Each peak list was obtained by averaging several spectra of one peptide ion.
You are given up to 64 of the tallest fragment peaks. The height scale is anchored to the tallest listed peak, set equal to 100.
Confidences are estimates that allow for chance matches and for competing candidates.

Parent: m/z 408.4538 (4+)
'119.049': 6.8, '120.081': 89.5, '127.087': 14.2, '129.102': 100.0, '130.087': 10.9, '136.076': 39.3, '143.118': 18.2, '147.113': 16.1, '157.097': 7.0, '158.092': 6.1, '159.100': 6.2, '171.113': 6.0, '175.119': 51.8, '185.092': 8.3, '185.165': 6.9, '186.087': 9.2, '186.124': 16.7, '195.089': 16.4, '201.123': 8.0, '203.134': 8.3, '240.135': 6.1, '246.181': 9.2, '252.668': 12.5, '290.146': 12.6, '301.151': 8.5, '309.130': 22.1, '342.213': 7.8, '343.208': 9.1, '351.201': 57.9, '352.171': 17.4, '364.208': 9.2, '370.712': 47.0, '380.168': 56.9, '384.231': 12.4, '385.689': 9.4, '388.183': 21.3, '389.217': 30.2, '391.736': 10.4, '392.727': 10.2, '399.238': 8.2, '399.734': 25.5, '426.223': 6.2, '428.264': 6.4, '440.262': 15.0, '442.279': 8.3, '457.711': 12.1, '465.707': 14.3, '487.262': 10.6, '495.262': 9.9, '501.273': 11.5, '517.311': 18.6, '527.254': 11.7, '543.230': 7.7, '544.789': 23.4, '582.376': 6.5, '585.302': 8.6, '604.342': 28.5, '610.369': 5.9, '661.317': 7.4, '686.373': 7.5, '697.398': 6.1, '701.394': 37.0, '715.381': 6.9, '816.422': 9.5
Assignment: HGGGAF(ox)SGKDPSKVDR [99%]
Monoisotopic mass: 1629.7859 Da | Explained intensity: 52% | Source protein: S-adenosylmethionine synthase (metK, P0A817) | Order not fixed by the main ion series: H1-G2, G8-K9
Explained peaks:
120.08 imm. F
157.10 internal PS-CO
158.09 y1-NH3
175.12 y1
185.09 internal PS
186.09 internal GGA
186.12 internal GK
195.09 b2
290.15 y2
301.15 internal GKD
309.13 b4
351.20 y6++
352.17 a5
380.17 b5
388.18 internal SGKD
389.22 y3
465.71 b10++
501.27 y9++
517.31 y4
543.23 b6
544.79 y10++
604.34 y5
701.39 y6
816.42 y7

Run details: Material from Escherichia coli was analysed. Fragmentation type: HCD.